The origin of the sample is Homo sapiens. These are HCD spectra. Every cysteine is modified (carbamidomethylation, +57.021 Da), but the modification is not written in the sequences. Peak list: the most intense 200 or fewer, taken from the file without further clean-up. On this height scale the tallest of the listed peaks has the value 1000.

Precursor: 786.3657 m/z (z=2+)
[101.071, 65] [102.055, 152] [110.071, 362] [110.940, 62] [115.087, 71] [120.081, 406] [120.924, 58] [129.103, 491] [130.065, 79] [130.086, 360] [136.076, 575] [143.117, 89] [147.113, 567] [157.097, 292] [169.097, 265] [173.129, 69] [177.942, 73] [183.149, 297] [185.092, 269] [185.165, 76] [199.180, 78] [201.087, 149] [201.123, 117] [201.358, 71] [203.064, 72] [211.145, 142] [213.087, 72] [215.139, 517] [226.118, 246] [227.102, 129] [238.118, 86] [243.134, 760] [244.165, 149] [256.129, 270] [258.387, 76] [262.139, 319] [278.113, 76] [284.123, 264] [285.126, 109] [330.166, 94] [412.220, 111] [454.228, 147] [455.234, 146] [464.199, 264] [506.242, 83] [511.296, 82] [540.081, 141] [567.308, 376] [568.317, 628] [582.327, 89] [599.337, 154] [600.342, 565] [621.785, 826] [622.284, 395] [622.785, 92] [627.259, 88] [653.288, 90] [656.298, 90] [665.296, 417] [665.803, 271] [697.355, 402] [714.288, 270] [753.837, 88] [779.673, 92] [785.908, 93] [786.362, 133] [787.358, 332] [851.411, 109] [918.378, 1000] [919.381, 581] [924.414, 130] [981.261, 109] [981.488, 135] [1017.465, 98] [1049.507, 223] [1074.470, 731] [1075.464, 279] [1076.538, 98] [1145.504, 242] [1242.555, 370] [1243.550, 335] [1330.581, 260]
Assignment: LESPAGVGFSYSDDK
Est. probability: 99%
PTMs: none; Formula: C69H102N16O26; Calculated mass: 1570.7151 Da; Precursor error: +1.1 ppm; Intensity explained: 62%; Bond coverage: 11 of 14; Source protein: Lysosomal protective protein (CTSA, P10619); Organism: Homo sapiens; Neutral mass: 1570.717 Da; Stretches of unproven order: L1-E2, G8-F9, S12-D13
Annotation:
* 102.055 = imm E
* 120.081 = imm F
* 129.103 = y(1)-H2O
* 130.086 = y(1)-NH3
* 136.076 = imm Y
* 147.113 = y(1)
* 157.097 = int. GV
* 169.097 = int. PA
* 185.092 = int. SP
* 203.064 = int. SD
* 215.139 = a(2)
* 226.118 = int. PAG
* 238.118 = int. SPA-H2O
* 243.134 = b(2)
* 256.129 = int. SPA
* 262.139 = y(2)
* 330.166 = b(3)
* 464.199 = y(4)
* 621.785 = y(12)(2+)
* 622.284 = y(12)(2+) M+1
* 622.785 = y(12)(2+) M+2
* 627.259 = y(5)
* 656.298 = y(13)-H2O(2+)
* 665.296 = y(13)(2+)
* 665.803 = y(13)(2+) M+1
* 714.288 = y(6)
* 786.362 = parent(2+)
* 918.378 = y(8)
* 919.381 = y(8) M+1
* 1017.465 = y(9)
* 1074.470 = y(10)
* 1075.464 = y(10) M+1
* 1145.504 = y(11)
* 1242.555 = y(12)
* 1243.550 = y(12) M+1